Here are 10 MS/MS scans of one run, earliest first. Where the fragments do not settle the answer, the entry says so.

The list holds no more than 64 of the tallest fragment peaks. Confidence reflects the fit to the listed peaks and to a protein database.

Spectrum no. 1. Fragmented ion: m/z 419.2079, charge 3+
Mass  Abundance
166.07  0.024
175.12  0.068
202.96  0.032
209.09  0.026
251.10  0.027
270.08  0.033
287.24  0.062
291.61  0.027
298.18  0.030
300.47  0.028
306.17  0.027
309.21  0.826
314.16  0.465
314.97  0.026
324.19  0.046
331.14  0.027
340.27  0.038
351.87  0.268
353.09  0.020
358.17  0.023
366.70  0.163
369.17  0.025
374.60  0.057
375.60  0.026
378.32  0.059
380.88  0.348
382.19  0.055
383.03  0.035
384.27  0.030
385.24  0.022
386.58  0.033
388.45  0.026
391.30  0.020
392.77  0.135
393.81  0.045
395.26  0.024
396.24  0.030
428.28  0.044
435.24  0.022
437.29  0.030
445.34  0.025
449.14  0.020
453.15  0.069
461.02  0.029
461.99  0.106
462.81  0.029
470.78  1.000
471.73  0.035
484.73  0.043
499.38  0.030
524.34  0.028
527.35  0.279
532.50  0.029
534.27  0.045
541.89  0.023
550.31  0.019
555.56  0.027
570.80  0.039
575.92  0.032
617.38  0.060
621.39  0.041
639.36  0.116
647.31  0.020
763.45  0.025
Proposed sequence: DSLHAN[Deamidated]TANRR
How sure: firm
Next best: none found
PTMs: deamidation on N6
Share of listed intensity explained: 69%
Backbone bonds with an ion: 8 of 10
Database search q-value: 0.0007
Fragment matches: 309.21 [y5^2+], 314.16 [y8^3+ or y2-NH3], 331.14 [y2], 351.87 [y9^3+], 366.70 [y6^2+], 380.88 [y10^3+], 445.34 [y3], 453.15 [b4], 461.99 [y8-H2O^2+], 470.78 [y8^2+], 524.34 [b5], 527.35 [y9^2+], 617.38 [y5], 639.36 [b6]

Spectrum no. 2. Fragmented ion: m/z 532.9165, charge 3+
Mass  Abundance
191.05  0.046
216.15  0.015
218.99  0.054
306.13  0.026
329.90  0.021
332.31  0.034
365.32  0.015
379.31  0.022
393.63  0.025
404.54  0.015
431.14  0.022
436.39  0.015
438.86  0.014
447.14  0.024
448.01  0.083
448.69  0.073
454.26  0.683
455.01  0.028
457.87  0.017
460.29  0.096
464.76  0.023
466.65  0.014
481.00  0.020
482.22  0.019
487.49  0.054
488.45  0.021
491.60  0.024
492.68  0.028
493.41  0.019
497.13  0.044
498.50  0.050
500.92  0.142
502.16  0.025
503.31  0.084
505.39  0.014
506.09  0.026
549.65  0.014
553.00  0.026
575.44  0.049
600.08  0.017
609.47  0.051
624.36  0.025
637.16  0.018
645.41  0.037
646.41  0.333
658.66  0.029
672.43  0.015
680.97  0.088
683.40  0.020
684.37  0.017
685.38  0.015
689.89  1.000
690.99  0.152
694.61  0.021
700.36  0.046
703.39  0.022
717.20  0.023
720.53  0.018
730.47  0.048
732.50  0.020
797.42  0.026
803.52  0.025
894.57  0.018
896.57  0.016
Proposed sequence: AFSPEHGPAQQN[Deamidated]GQK
How sure: good
Next best: none found
PTMs: deamidation on N12
Share of listed intensity explained: 43%
Backbone bonds with an ion: 6 of 14
Fragment matches: 306.13 [b3], 332.31 [y3], 448.01 [b9^2+], 460.29 [y13^3+], 464.76 [y9^2+], 575.44 [y5], 646.41 [y12^2+], 680.97 [y13-H2O^2+], 689.89 [y13^2+], 703.39 [y6]

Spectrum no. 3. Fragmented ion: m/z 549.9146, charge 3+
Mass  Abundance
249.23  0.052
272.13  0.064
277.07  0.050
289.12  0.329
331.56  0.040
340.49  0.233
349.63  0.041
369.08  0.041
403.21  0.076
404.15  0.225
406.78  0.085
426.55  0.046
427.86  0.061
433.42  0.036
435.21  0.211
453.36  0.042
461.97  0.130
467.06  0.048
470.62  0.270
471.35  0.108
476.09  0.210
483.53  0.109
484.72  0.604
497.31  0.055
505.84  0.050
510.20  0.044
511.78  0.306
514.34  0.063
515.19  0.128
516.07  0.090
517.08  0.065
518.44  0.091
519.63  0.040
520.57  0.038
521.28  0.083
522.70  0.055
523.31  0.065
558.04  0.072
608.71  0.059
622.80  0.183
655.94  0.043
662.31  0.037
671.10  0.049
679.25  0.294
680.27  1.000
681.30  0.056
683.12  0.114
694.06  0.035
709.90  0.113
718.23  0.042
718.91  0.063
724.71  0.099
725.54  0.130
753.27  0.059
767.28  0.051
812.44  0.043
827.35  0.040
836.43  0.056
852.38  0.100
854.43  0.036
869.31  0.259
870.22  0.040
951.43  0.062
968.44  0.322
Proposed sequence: NPARDEEGVFEN[Deamidated]NR
How sure: good
Next best: NPARDEEGVFENN[Deamidated]R [speculative]
PTMs: deamidation on N12
Share of listed intensity explained: 58%
Backbone bonds with an ion: 8 of 13
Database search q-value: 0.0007
Fragment matches under the best match: 272.13 [y2-NH3], 289.12 [y2], 404.15 [y3], 406.78 [b7^2+], 435.21 [b8^2+], 483.53 [y8^2+], 484.72 [b9^2+], 511.78 [y13^3+], 515.19 [y4-H2O], 622.80 [b11^2+], 662.31 [y5-H2O], 680.27 [y5], 681.30 [y5 isotope], 683.12 [y11^2+ or b6], 709.90 [y12-H2O^2+], 718.91 [y12^2+], 767.28 [y13^2+], 812.44 [b7], 836.43 [y7], 869.31 [b8], 870.22 [b8 isotope], 951.43 [b9-NH3], 968.44 [b9]

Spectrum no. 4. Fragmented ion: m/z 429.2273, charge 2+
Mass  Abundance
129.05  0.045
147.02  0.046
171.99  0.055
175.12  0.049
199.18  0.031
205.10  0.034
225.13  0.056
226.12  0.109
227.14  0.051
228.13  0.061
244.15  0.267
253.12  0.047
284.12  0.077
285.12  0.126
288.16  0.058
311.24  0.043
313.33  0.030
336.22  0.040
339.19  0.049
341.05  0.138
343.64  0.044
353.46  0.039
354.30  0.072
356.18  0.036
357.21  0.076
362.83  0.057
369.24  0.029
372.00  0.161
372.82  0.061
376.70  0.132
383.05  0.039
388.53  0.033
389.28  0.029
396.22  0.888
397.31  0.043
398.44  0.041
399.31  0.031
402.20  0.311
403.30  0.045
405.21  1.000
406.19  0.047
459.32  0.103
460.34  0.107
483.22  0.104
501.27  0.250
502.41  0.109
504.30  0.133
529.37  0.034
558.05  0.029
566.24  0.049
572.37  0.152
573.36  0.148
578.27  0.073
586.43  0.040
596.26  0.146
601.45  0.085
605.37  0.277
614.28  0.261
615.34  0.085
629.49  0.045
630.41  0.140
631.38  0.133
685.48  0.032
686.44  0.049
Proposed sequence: [Formyl]-SHTFLPK
How sure: fair
Next best: S[Formyl]HTFLPK [speculative]
Fragment matches under the best match: 129.05 [y1-H2O], 147.02 [y1], 225.13 [a2], 226.12 [y2-H2O], 244.15 [y2], 253.12 [b2], 336.22 [b3-H2O], 339.19 [y3-H2O], 357.21 [y3], 372.00 [y6^2+], 483.22 [b4-H2O], 501.27 [b4], 502.41 [b4 isotope], 504.30 [y4], 596.26 [b5-H2O], 605.37 [y5], 614.28 [b5], 615.34 [b5 isotope]

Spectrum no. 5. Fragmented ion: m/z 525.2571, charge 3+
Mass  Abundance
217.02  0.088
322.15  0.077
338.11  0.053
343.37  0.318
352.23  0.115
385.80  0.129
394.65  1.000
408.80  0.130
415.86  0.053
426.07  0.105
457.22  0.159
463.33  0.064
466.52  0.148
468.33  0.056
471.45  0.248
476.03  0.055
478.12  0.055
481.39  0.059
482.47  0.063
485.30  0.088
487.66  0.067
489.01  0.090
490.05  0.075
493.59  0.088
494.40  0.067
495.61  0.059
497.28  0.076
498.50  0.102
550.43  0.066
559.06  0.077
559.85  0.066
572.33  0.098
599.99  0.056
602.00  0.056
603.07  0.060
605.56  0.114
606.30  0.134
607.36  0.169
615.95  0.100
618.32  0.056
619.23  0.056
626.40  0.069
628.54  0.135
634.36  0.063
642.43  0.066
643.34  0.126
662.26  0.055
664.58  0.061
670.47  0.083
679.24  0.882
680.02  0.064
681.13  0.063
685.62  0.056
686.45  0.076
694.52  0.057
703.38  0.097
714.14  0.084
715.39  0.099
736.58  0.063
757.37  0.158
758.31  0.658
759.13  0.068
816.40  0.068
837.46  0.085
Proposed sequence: TDFKNPIDQ[Deamidated]GNPAR
How sure: fair
Next best: TDFKNPIDQGN[Deamidated]PAR [speculative]
Fragment matches under the best match: 217.02 [b2], 343.37 [y3], 352.23 [b6^2+], 408.80 [b7^2+], 457.22 [y4], 466.52 [b8^2+], 497.28 [y5-NH3], 606.30 [b5], 607.36 [b11-H2O^2+], 643.34 [y6], 670.47 [y12-H2O^2+], 679.24 [y12^2+], 703.38 [b6], 758.31 [y7], 759.13 [y7 isotope], 816.40 [b7]

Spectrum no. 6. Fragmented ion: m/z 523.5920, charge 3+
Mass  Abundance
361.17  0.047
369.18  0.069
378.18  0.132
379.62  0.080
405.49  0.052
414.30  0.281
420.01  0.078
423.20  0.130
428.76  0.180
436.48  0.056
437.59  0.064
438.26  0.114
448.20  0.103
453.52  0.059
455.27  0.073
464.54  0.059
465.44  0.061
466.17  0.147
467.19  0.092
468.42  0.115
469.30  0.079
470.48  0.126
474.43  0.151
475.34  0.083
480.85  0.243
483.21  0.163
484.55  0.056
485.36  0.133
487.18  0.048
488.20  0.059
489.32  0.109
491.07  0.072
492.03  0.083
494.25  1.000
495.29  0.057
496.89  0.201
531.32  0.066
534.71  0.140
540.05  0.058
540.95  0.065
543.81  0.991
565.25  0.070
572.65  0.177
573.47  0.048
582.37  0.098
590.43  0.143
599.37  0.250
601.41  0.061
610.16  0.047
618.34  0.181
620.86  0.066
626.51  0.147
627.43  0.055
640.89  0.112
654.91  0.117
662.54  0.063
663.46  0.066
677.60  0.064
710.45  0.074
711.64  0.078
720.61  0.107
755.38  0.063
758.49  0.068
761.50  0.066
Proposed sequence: KNEE[Dehydrated]VMTHSGLWR
How sure: fair
Next best: KNE[Dehydrated]EVMTHSGLWR [speculative]
Fragment matches under the best match: 361.17 [y2], 378.18 [y6^2+], 428.76 [y7^2+], 474.43 [y3], 483.21 [b4], 494.25 [y8^2+], 531.32 [y4], 543.81 [y9^2+], 582.37 [b5], 599.37 [y10^2+], 618.34 [y5], 755.38 [y6]

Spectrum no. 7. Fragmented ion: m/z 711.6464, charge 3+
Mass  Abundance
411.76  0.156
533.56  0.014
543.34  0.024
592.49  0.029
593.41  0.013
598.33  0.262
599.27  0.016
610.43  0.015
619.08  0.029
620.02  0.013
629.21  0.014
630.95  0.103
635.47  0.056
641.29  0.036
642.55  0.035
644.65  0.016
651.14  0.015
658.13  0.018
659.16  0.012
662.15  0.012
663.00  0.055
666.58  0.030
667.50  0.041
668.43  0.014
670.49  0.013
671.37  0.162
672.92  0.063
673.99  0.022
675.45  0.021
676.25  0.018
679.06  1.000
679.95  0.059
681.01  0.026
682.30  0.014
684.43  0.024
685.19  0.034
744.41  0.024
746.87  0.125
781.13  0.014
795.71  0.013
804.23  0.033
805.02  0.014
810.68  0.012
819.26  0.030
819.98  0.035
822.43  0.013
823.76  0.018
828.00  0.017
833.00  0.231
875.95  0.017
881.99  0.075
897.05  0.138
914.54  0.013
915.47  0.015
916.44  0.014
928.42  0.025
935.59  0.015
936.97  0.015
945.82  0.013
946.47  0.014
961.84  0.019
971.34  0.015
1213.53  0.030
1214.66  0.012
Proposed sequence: IEKGDVS[Phospho]EEEDFRLAC[Carbamidomethyl]R
How sure: firm
Next best: none found
PTMs: phosphorylation on S7 and carbamidomethylation on C16
Share of listed intensity explained: 60%
Backbone bonds with an ion: 7 of 16
Fragment matches: 411.76 [y6^2+], 543.34 [b5], 598.33 [y9^2+], 630.95 [y15^3+], 663.00 [y10^2+], 675.45 [y5], 679.06 [precursor-H3PO4^3+], 833.00 [y14-H3PO4^2+], 881.99 [y14^2+], 897.05 [y15-H3PO4^2+], 1213.53 [b11-H3PO4], 1214.66 [b11-H3PO4 isotope]

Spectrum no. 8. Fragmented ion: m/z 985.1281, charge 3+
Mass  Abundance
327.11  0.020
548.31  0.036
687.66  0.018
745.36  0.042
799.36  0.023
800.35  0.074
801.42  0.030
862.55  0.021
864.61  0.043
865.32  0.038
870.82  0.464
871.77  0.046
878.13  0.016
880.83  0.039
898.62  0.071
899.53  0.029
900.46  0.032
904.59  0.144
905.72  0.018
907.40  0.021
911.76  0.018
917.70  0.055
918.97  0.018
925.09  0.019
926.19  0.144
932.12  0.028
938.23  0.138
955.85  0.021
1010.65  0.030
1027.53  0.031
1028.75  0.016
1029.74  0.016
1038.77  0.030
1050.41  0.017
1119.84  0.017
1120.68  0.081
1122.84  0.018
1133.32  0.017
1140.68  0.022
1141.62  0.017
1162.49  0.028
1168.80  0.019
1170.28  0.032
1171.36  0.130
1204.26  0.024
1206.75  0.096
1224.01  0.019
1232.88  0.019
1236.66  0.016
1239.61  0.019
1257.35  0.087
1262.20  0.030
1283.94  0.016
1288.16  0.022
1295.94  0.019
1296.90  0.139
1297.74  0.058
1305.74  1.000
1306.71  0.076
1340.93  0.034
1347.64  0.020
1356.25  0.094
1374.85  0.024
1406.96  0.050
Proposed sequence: AATTPTATYNSDRDNSFLQVHN[Deamidated]C[Carbamidomethyl]IQK
How sure: fair
Next best: AATTPTATYNSDRDNSFLQ[Deamidated]VHNC[Carbamidomethyl]IQK [speculative]
Taxon: Mus musculus
Fragment matches under the best match: 548.31 [y4], 800.35 [y6], 801.42 [y6 isotope], 870.82 [y22^3+], 907.40 [b17^2+], 938.23 [y15^2+], 1027.53 [y8], 1038.77 [y17^2+], 1140.68 [y9], 1141.62 [y9 isotope], 1296.90 [y22-NH3^2+], 1374.85 [y11]

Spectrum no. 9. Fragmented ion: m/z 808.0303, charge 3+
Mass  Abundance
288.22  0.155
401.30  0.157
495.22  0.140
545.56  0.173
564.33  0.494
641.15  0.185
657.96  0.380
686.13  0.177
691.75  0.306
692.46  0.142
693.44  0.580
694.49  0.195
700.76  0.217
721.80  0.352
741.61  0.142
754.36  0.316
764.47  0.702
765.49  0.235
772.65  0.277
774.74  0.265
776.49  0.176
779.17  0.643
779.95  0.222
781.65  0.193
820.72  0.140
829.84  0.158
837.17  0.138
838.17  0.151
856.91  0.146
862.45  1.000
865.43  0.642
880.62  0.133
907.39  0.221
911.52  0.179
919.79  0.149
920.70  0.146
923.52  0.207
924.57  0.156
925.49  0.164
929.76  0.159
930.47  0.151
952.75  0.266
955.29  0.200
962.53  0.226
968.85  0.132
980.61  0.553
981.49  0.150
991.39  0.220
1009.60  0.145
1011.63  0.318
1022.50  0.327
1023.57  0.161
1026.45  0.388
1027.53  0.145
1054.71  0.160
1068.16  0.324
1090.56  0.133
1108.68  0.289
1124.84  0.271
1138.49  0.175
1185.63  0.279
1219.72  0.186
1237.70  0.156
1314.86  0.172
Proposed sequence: IDHFPED[Dehydrated]ADYEQDTAEYLLR
How sure: speculative
Next best: IDHFPEDAD[Dehydrated]YEQDTAEYLLR [speculative]; ID[Dehydrated]HFPEDADYEQDTAEYLLR [speculative]
Fragment matches under the best match: 288.22 [y2], 401.30 [y3], 495.22 [b4-H2O], 564.33 [y4], 657.96 [b11^2+], 693.44 [y5], 694.49 [y5 isotope], 700.76 [y11^2+], 721.80 [b12^2+], 764.47 [y6], 765.49 [y6 isotope], 779.17 [b13^2+], 829.84 [b14^2+], 865.43 [y7 or b15^2+], 907.39 [b8], 962.53 [y8-H2O], 980.61 [y8], 981.49 [y8 isotope], 1011.63 [b17^2+], 1022.50 [b9], 1023.57 [b9 isotope], 1068.16 [b18^2+], 1090.56 [y9-H2O], 1108.68 [y9], 1124.84 [b19^2+], 1185.63 [b10], 1237.70 [y10]

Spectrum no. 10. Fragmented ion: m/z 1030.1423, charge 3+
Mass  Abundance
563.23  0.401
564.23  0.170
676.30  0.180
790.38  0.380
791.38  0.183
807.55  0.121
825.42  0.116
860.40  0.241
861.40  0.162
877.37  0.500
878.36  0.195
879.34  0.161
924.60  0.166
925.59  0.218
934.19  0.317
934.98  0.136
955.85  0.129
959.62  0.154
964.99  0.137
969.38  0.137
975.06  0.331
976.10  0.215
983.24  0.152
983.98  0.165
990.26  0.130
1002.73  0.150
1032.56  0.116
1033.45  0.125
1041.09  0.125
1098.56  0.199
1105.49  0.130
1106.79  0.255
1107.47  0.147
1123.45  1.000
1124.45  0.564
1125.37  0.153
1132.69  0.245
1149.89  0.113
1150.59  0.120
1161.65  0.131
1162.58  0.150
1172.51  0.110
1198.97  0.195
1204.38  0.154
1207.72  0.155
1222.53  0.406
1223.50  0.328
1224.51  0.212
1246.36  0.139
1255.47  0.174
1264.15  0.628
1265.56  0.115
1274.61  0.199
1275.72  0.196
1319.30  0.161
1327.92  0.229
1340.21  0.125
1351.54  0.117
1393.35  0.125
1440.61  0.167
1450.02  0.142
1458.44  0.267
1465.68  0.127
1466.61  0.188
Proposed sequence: LKEAQNTC[Propionamide]AMLTTFNEVDMSNIQEMR
How sure: tentative
Next best: none found
Fragment matches: 563.23 [y4], 564.23 [y4 isotope], 676.30 [y5], 790.38 [y6], 791.38 [y6 isotope], 860.40 [y7-NH3 or b15-H2O^2+], 877.37 [y7], 878.36 [y7 isotope], 934.19 [b16^2+], 1041.09 [b18^2+], 1105.49 [y9-H2O], 1106.79 [b19^2+], 1123.45 [y9], 1124.45 [y9 isotope], 1161.65 [b10], 1222.53 [y10], 1223.50 [y10 isotope], 1274.61 [b11], 1275.72 [b11 isotope], 1327.92 [b23^2+], 1351.54 [y11], 1465.68 [y12]

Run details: Species listed for the study: Mus musculus and Rattus norvegicus. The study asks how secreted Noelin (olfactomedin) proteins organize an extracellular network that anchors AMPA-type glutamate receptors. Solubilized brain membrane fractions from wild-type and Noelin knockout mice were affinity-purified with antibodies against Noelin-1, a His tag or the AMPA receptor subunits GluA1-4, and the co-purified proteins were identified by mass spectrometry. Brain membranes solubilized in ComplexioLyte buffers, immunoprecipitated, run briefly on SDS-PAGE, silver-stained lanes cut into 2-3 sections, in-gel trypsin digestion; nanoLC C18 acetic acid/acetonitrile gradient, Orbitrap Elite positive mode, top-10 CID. Recorded for this sample: method: Orbitrap Elite, nanoLC-MS/MS, CID top-10, positive; genotype: wild type; treatment: affinity purification with anti-GluA1-4 antibody mix. The peptides come from proteins digested with trypsin. The fragments were produced by CID. Fragment tolerance: 0.5 m/z.